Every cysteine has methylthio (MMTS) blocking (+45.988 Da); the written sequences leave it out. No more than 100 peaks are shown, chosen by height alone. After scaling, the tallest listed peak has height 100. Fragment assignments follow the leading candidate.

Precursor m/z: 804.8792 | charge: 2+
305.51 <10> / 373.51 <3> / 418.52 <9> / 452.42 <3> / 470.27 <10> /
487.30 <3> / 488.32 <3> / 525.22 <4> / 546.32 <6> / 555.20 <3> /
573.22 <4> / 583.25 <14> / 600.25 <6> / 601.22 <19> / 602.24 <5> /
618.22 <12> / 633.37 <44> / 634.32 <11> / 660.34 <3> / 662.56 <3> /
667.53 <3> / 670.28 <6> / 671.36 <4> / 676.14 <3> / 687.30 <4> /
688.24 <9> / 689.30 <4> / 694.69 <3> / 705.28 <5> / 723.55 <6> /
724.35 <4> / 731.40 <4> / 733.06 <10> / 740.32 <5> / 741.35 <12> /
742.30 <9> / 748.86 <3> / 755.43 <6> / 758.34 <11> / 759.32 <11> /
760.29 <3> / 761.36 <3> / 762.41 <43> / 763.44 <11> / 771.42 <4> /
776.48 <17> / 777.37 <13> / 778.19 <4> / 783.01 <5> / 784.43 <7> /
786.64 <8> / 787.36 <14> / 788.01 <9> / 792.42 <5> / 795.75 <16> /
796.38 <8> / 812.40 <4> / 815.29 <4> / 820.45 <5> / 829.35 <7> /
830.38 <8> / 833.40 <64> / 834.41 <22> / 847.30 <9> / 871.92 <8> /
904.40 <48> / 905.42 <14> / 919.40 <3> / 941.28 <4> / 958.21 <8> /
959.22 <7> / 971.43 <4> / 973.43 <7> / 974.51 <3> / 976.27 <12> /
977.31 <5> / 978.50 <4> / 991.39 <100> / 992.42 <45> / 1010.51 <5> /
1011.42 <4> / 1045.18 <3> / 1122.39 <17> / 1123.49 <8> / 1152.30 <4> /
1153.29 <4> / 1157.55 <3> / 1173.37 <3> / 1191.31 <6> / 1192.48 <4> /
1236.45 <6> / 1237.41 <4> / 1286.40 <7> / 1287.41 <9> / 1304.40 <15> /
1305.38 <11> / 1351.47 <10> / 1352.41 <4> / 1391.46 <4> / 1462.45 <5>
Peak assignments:
546.32 → y5
633.37 → y6
762.41 → y7
833.40 → y8
904.40 → y9
991.39 → y10
1122.39 → y11
1236.45 → y12
1351.47 → y13
733.06 → y14++
618.22 → b6
705.28 → b7
847.30 → b9
976.27 → b10
1191.31 → b12
1304.40 → b13
1391.46 → b14
815.29 → y8-H2O
973.43 → y10-H2O
470.27 → b5-NH3
600.25 → b6-H2O
601.22 → b6-NH3
687.30 → b7-H2O
688.24 → b7-NH3
758.34 → b8-H2O
759.32 → b8-NH3
829.35 → b9-H2O
830.38 → b9-NH3
1173.37 → b12-H2O
1287.41 → b13-NH3
776.48 → y15++ or b8
795.75 → precursor-H2O++
602.24 → b6-NH3 isotope
634.32 → y6 isotope
689.30 → b7-NH3 isotope
760.29 → b8-NH3 isotope
763.44 → y7 isotope
834.41 → y8 isotope
905.42 → y9 isotope
977.31 → b10 isotope
992.42 → y10 isotope
1123.49 → y11 isotope
1192.48 → b12 isotope
1237.41 → y12 isotope
1305.38 → b13 isotope
1352.41 → y13 isotope
Match: GSIDNMSAAESQISAK, very high
Formula: C64H109N19O27S
Calculated mass: 1607.7461 Da
Mass error: -1.4 ppm
Bonds covered: 13 of 15
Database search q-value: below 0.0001
Measured neutral mass: 1607.744 Da
Residues whose order the peaks leave open: G1-S2, A15-K16

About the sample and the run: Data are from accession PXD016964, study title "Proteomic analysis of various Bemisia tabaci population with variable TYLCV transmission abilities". The sample was obtained from Bemisia tabaci. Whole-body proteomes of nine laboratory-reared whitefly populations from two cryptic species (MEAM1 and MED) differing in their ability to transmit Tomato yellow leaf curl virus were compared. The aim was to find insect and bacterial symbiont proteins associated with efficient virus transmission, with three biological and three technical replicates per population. Enzymatic digestion was performed using trypsin. For these measurements the instrument was LTQ Orbitrap Velos. Fragments were measured at unit resolution, so match them within 0.5 m/z.